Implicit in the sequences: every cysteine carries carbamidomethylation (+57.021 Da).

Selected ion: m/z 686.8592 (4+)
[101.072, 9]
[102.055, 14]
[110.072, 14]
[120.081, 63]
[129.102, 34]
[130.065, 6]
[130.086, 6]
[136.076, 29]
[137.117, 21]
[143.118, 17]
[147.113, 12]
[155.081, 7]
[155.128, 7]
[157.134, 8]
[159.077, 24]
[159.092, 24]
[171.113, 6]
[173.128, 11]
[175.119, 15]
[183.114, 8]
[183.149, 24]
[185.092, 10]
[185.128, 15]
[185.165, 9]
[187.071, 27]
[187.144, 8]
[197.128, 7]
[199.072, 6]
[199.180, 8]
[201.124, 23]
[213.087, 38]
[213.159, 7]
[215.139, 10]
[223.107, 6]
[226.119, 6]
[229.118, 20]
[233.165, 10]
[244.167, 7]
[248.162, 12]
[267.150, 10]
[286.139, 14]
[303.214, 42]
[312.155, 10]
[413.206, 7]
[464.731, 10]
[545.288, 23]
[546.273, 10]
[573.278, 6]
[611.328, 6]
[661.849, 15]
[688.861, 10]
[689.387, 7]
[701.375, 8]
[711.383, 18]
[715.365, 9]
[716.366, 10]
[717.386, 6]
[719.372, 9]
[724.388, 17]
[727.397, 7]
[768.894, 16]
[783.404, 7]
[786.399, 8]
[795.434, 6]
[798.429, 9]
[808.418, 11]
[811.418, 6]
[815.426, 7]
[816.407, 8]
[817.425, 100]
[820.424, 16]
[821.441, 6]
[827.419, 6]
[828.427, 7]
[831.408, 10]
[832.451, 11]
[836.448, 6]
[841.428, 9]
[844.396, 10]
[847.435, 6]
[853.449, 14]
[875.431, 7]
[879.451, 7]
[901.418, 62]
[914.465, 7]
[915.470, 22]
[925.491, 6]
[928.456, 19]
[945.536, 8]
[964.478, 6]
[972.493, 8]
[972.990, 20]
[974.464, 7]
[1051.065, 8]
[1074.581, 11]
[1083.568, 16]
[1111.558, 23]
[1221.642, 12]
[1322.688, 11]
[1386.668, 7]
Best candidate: DAVLRCEGPIPDVTFELLREGETK, very high, 99%
Modifications: only the fixed ones | Elemental formula: C119H194N32O40S | Precursor error: +8.2 ppm | Matched intensity: 48% | Backbone bonds with an ion: 16 of 23 | Source protein: Alpha-1B-glycoprotein (A1BG, P04217) | Position in protein: 418-441 | Species: Homo sapiens | Observed mass: 2743.408 Da | Residues the ladder does not order: D1-A2, L4-C6, P9-I10, R19-E22
Fragment matches:
147.113 y1+
248.162 y2+
719.372 y6+
832.451 y7+
945.536 y8+
1074.581 y9+
1221.642 y10+
611.328 y10++
1322.688 y11+
661.849 y11++
711.383 y12++
768.894 y13++
817.425 y14++
545.288 y14+++
820.424 y21+++
853.449 y22+++
187.071 b2+
286.139 b3+
715.365 b6+
844.396 b7+
901.418 b8+
1111.558 b10+
129.102 y1-H2O+
130.086 y1-NH3+
815.426 y7-NH3+
808.418 y14-H2O++
159.077 a2+
816.407 a7+
1083.568 a10+
915.470 p+++
312.155 int. PDV
413.206 int. PDVT
102.055 Imm-E
120.081 Imm-F

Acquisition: Sample from Homo sapiens. The sample: material: prostate tissue, FFPE radical prostatectomy; extract: whole cell protein extract, FASP digest; method: super-SILAC spike-in, SAX fractionation, Q Exactive. Protein cleavage by trypsin. Fragmented by HCD.